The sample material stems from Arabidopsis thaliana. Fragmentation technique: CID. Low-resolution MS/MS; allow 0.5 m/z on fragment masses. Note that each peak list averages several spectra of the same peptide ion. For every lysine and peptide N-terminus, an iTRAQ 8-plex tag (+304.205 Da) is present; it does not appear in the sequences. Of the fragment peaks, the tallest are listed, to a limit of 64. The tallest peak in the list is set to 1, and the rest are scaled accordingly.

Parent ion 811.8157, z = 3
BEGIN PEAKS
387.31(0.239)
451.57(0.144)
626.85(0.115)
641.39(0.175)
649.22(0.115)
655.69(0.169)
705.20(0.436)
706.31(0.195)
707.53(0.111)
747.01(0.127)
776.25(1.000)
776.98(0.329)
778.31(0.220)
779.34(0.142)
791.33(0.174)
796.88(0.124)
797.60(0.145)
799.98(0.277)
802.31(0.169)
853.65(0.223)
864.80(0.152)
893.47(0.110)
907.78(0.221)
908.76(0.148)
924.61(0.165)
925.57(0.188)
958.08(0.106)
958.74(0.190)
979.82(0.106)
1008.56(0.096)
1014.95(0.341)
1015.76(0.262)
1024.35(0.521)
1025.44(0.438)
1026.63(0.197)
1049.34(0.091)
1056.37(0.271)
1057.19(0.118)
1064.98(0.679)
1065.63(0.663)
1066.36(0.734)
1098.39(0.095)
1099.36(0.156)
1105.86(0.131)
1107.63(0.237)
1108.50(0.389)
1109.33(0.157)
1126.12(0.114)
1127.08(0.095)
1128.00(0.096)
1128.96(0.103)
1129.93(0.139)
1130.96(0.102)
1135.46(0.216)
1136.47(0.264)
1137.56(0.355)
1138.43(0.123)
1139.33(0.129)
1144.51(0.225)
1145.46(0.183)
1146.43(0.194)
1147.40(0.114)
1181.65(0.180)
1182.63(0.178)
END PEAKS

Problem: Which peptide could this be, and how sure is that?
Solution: TLTSLKGVTAFGFDLVR
Confidence: almost certain, 99%

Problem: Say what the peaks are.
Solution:
mz,ion
387.31,y3
649.22,y5
924.61,y8
1181.65,y11
907.78,y14++
1014.95,y16++
626.85,b6++
655.69,b7++
705.20,b8++
791.33,b10++
864.80,b11++
1024.35,b14++